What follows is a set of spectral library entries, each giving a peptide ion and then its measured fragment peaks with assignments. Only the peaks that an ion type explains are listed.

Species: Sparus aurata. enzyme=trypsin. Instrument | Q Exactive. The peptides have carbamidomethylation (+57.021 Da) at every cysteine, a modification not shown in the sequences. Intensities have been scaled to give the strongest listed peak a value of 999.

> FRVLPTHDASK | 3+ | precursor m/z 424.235
110.071 / 999 = imm H
120.081 / 199 = imm F
129.102 / 352 = y(1)-H2O
130.086 / 310 = y(1)-NH3
147.113 / 304 = y(1)
187.071 / 76 = int DA
253.092 / 172 = int HD
279.137 / 141 = y(5)²⁺
287.150 / 151 = b(2)-NH3
304.176 / 187 = b(2)
324.130 / 87 = int HDA
375.249 / 101 = a(3)
403.245 / 321 = b(3)
417.239 / 74 = b(7)-H2O²⁺
420.206 / 78 = y(4)
483.761 / 295 = b(8)²⁺
488.333 / 178 = a(4)
516.328 / 453 = b(4)
557.268 / 162 = y(5)
640.305 / 75 = y(6)-H2O
658.317 / 79 = y(6)
686.435 / 125 = a(6)
696.417 / 128 = b(6)-H2O
714.428 / 305 = b(6)
Posterior probability: 0.99

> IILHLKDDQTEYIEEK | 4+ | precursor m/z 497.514
147.112 / 429 = y(1)
199.180 / 999 = a(2)
203.102 / 70 = y(3)²⁺
227.175 / 426 = b(2)
258.144 / 495 = y(2)-H2O
276.154 / 487 = y(2)
364.233 / 269 = int ILH
372.175 / 70 = int IEE
379.244 / 49 = int HLK
387.186 / 829 = y(3)-H2O
405.196 / 426 = y(3)
449.322 / 79 = a(4)
474.779 / 52 = b(8)²⁺
477.317 / 174 = b(4)
518.281 / 537 = y(4)
580.326 / 104 = b(10)-H2O²⁺
590.400 / 94 = b(5)
644.845 / 47 = b(11)-H2O²⁺
681.343 / 809 = y(5)
810.384 / 162 = y(6)
911.434 / 46 = y(7)
948.552 / 50 = b(8)
Posterior probability: 0.99

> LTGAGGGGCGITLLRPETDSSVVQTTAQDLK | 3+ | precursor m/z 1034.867
215.138 / 500 = b(2)
216.096 / 235 = int QD-CO
228.133 / 124 = int VQ
230.112 / 298 = int QT
244.091 / 127 = int QD
244.165 / 147 = a(3)
254.148 / 914 = b(3)-H2O
260.195 / 408 = y(2)
272.159 / 324 = b(3)
287.134 / 192 = int TGAG
315.202 / 215 = a(4)
343.196 / 207 = b(4)
439.228 / 126 = b(6)-H2O
486.257 / 139 = y(4)-NH3
503.282 / 202 = y(4)
574.318 / 248 = y(5)
675.365 / 189 = y(6)
776.412 / 405 = y(7)
887.452 / 147 = y(8)-NH3
904.463 / 209 = y(8)
937.972 / 561 = y(17)²⁺
957.478 / 230 = b(20)²⁺
994.505 / 197 = y(18)²⁺
997.170 / 154 = y(30)³⁺
1003.540 / 315 = y(9)
1051.049 / 176 = y(19)²⁺
1101.575 / 843 = y(20)²⁺
1186.634 / 630 = y(22)²⁺
1205.597 / 261 = b(25)-H2O²⁺
1276.670 / 270 = y(12)
1277.671 / 282 = y(12) 13C
1295.155 / 338 = y(24)²⁺
1323.669 / 530 = y(25)²⁺
1352.183 / 583 = y(26)²⁺
1380.688 / 999 = y(27)²⁺
1444.713 / 625 = y(29)²⁺
1492.741 / 255 = y(14)
1718.846 / 198 = y(16)
1719.843 / 261 = y(16) 13C
Posterior probability: 0.99

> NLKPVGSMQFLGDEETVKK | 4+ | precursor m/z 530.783
147.112 / 332 = y(1)
169.133 / 114 = int PV-CO
171.112 / 55 = int LG
173.055 / 60 = int GD
173.128 / 81 = int TV-CO
183.112 / 127 = int TV-H2O
197.128 / 73 = int PV
200.138 / 380 = a(2)
201.122 / 662 = int TV
228.133 / 129 = b(2)
228.170 / 61 = int VK
233.164 / 391 = int FL-CO
248.138 / 97 = int QF-CO
254.149 / 60 = int PVG
257.196 / 46 = y(2)-H2O
260.105 / 111 = int MQ
261.158 / 90 = int FL
275.207 / 242 = y(2)
276.133 / 72 = int QF
286.138 / 75 = int LGD
339.201 / 76 = b(3)-NH3
339.698 / 45 = b(7)-H2O²⁺
341.180 / 99 = int PVGS
358.200 / 88 = y(6)-H2O²⁺
374.274 / 71 = y(3)
444.226 / 58 = y(8)-H2O²⁺
453.230 / 298 = y(8)²⁺
472.220 / 50 = int PVGSM
475.322 / 152 = y(4)
509.772 / 298 = y(9)²⁺
583.307 / 170 = y(10)²⁺
592.343 / 75 = b(6)-NH3
600.275 / 60 = int PVGSMQ
604.364 / 131 = y(5)
609.369 / 103 = b(6)
638.330 / 139 = y(11)-H2O²⁺
638.825 / 275 = y(11)-NH3²⁺
678.391 / 158 = b(7)-H2O
696.400 / 340 = b(7)
733.405 / 185 = y(6)
809.432 / 45 = b(8)-H2O
831.401 / 50 = y(7)-NH3
848.432 / 135 = y(7)
887.443 / 87 = y(8)-H2O
905.453 / 999 = y(8)
955.500 / 66 = b(9)
1018.537 / 262 = y(9)
1165.605 / 92 = y(10)
Posterior probability: 0.99